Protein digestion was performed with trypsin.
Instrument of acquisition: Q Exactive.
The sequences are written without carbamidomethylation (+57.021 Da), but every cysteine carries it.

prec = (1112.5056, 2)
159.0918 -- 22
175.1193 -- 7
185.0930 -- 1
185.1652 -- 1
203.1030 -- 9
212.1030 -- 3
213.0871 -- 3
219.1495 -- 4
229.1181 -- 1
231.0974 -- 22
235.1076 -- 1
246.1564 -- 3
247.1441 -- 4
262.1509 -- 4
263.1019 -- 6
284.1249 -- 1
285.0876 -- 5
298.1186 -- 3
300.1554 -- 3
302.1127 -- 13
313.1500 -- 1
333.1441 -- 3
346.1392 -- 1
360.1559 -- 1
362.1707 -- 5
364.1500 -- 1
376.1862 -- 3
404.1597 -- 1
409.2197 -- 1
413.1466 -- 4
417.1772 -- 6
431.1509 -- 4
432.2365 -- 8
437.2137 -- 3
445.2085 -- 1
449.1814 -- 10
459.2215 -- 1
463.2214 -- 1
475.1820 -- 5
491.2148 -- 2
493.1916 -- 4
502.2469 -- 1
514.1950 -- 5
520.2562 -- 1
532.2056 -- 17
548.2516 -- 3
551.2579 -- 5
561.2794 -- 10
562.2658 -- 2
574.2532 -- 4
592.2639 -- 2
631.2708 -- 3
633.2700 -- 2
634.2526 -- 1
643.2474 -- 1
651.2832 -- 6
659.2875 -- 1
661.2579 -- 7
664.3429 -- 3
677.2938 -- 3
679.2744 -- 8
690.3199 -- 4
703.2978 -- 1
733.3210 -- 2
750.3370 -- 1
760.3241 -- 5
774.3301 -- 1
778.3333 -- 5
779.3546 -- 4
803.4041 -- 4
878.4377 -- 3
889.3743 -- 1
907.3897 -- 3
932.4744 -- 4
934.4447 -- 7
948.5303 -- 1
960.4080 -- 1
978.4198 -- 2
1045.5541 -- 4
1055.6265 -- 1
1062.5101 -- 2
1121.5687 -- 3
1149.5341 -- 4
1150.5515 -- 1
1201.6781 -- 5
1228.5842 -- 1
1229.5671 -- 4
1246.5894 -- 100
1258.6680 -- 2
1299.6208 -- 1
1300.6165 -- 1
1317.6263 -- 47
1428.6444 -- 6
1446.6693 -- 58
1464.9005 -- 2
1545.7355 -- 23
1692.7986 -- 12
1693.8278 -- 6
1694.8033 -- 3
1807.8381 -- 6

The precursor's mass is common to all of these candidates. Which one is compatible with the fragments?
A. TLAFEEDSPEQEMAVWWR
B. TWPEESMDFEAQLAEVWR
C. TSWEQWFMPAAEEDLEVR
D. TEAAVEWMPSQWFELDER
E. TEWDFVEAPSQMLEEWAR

Choose E, TEWDFVEAPSQMLEEWAR. How many b and y ions does each candidate match? 1 for A, 1 for B, 1 for C, 2 for D and 22 for E.

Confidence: very strong
Assigned peaks:
159.0918,Imm-W
175.1193,y1
185.0930,internal-PS
203.1030,a2
213.0871,b2-H2O
219.1495,internal-FV-CO
229.1181,internal-VE
231.0974,b2
235.1076,internal-DF-CO
246.1564,y2
247.1441,internal-FV
263.1019,internal-DF
300.1554,internal-VEA
302.1127,internal-WD
313.1500,internal-PSQ
362.1707,internal-DFV
376.1862,internal-FVE
417.1772,b3
432.2365,y3
449.1814,internal-WDF
491.2148,internal-DFVE
514.1950,b4-H2O
532.2056,b4
548.2516,internal-WDFV
561.2794,y4
661.2579,b5-H2O
679.2744,b5
690.3199,y5
760.3241,b6-H2O
778.3333,b6
803.4041,y6
889.3743,b7-H2O
907.3897,b7
934.4447,y7
960.4080,b8-H2O
978.4198,b8
1062.5101,y8
1149.5341,y9
1228.5842,y10-H2O
1229.5671,y10-NH3
1246.5894,y10
1299.6208,y11-H2O
1300.6165,y11-H2O 13C
1317.6263,y11
1428.6444,y12-H2O
1446.6693,y12
1545.7355,y13
1692.7986,y14
1807.8381,y15